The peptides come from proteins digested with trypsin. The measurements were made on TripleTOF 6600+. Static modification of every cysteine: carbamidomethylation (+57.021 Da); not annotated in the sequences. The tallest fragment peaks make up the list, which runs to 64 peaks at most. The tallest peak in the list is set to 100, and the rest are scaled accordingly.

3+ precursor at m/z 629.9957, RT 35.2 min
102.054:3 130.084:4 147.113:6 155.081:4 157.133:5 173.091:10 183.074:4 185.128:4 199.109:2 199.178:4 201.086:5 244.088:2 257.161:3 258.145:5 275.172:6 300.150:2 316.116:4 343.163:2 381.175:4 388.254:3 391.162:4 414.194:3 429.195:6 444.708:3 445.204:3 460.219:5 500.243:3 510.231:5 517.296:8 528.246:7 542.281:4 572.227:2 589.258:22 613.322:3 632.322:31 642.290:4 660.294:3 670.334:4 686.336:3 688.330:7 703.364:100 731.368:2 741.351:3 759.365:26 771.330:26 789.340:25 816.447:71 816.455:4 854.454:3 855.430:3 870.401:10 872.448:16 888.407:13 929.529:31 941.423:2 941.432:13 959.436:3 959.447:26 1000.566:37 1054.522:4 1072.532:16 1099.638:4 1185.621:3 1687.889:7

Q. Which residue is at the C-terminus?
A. K, lysine.

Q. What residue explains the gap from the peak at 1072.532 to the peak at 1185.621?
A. A gap of 113.089 fits leucine or isoleucine (L/I), residue mass 113.084.

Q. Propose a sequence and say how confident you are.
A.
- EAPTFNEVALIADEIQK: very strong

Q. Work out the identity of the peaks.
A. [(102.054, "a1"), (147.113, "y1"), (157.133, "internal AL-CO"), (173.091, "a2"), (183.074, "b2-H2O"), (185.128, "internal AL"), (199.109, "internal PT"), (201.086, "b2"), (257.161, "y2-H2O"), (258.145, "y2-NH3"), (275.172, "y2"), (316.116, "internal ADE"), (343.163, "internal NEV"), (381.175, "b4-H2O"), (388.254, "y3"), (391.162, "internal FNE"), (429.195, "internal IADE"), (460.219, "internal PTFN"), (517.296, "y4"), (528.246, "b5-H2O"), (589.258, "internal PTFNE"), (632.322, "y5"), (642.290, "b6-H2O"), (660.294, "b6"), (686.336, "y6-NH3"), (688.330, "internal PTFNEV"), (703.364, "y6"), (771.330, "b7-H2O"), (789.340, "b7"), (816.447, "y7"), (870.401, "b8-H2O"), (888.407, "b8"), (929.529, "y8"), (941.432, "b9-H2O"), (959.447, "b9"), (1000.566, "y9"), (1054.522, "b10-H2O"), (1072.532, "b10"), (1099.638, "y10"), (1185.621, "b11"), (1687.889, "y15")]